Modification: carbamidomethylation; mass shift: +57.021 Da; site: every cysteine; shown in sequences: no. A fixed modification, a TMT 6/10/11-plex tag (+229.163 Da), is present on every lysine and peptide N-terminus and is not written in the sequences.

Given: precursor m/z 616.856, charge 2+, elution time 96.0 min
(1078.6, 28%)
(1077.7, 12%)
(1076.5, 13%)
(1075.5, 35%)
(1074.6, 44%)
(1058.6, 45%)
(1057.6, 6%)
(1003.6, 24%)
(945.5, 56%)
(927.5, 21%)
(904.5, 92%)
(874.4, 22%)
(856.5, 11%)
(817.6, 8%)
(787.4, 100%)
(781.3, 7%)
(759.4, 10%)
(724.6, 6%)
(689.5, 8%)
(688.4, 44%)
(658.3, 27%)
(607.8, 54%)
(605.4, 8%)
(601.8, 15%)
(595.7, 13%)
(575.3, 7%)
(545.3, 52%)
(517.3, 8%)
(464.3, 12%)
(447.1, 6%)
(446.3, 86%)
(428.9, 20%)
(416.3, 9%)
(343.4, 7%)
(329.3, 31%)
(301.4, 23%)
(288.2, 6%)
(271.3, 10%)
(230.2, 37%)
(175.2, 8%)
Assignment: VSELESALR (confidence 99%)
Modified residues: only the fixed ones | Chemical formula: C50[13C]4H94N13[15N]O18 | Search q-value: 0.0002 | From protein: Syntaxin 8 (PAPYR_7287, A0ABQ8UJ22) | Order not fixed by the main ion series: none
Assignments: y1 at 175.2 | y2-17 at 271.3 | y2 at 288.2 | a1 at 301.4 | b1 at 329.3 | b2 at 416.3 | y4 at 446.3 | y4 M+1 at 447.1 | a3 at 517.3 | b3 at 545.3 | y5 at 575.3 | parent-18^2 at 607.8 | b4 at 658.3 | y6 at 688.4 | y6 M+1 at 689.5 | b5 at 787.4 | y7 at 817.6 | b6-18 at 856.5 | b6 at 874.4 | y8 at 904.5 | b7-18 at 927.5 | b7 at 945.5 | b8 at 1058.6

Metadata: organism=Paratrimastix pyriformis. Recorded for this sample: material: cells; tmt channels: differential centrifugation subcellular fractions (LOPIT). Digestion was done with trypsin. Acquisition details: instrument Orbitrap Fusion, fragmentation CID. Fragment tolerance: 0.5 m/z.